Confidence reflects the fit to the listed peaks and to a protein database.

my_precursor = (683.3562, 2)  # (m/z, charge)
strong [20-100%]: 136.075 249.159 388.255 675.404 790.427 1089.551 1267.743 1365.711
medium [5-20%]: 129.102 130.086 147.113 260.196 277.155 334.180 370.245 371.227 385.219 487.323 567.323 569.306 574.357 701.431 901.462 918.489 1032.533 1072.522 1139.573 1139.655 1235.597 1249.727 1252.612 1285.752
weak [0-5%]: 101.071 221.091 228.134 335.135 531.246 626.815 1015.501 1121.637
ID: IYGNQDTSVQLK - very strong
Monoisotopic mass: 1364.6936 Da; Precursor mass error: +3.1 ppm; Measured neutral mass: 1364.698 Da; Residues whose order the peaks leave open: none
Peak assignments:
ion	m/z
immonium Q	101.07
y1-H2O	129.10
y1-NH3	130.09
immonium Y	136.08
y1	147.11
internal YG	221.09
internal VQ	228.13
a2	249.16
y2	260.20
b2	277.16
b3	334.18
internal YGN	335.14
y3-H2O	370.25
y3-NH3	371.23
y3	388.26
y4	487.32
y5	574.36
y11(2+)	626.82
y6	675.40
y7	790.43
y8-NH3	901.46
y8	918.49
y9-NH3	1015.50
y9	1032.53
y10-NH3	1072.52
y10	1089.55
y11-NH3	1235.60
y11	1252.61

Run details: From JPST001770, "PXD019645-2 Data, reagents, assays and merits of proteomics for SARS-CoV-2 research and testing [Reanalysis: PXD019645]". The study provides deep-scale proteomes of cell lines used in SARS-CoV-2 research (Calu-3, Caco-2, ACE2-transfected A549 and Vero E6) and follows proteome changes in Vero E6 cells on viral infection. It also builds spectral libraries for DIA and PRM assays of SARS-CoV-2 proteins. The digesting enzyme was trypsin. The measurements were made on Orbitrap Fusion Lumos.